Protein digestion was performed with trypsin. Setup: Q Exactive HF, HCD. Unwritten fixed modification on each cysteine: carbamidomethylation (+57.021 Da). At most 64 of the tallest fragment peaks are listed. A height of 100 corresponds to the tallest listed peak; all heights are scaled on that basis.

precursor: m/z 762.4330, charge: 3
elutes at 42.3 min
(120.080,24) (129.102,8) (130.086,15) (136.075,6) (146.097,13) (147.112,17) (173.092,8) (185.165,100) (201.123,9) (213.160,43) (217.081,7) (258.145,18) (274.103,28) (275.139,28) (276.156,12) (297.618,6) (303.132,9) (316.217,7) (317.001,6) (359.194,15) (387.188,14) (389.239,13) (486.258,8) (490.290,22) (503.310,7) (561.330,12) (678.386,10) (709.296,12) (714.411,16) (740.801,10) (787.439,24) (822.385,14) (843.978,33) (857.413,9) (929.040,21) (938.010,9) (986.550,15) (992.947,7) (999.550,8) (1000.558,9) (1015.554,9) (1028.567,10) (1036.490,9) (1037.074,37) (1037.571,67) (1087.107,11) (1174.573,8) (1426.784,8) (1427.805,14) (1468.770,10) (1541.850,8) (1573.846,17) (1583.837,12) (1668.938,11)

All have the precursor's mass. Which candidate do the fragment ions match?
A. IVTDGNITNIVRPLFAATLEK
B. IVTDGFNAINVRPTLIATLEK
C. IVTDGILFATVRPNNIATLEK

Option C, IVTDGILFATVRPNNIATLEK.

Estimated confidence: 0.99
Peaks accounted for: 120.080 imm. F | 129.102 y1-H2O | 130.086 y1-NH3 | 147.112 y1 | 173.092 int AT | 185.165 a2 | 201.123 int VT | 213.160 b2 | 217.081 int TD | 258.145 y2-H2O | 274.103 int TDG | 276.156 y2 | 387.188 int TDGI | 389.239 y3 | 486.258 b5 | 490.290 y4 | 561.330 y5 | 678.386 y12++ | 787.439 y14++ | 843.978 y15++ | 929.040 y17++ | 986.550 y18++ | 999.550 y9 | 1000.558 y9 isotope | 1028.567 y19-NH3++ | 1037.074 y19++ | 1037.571 y19++ isotope | 1426.784 y13 | 1573.846 y14 | 1668.938 y15-H2O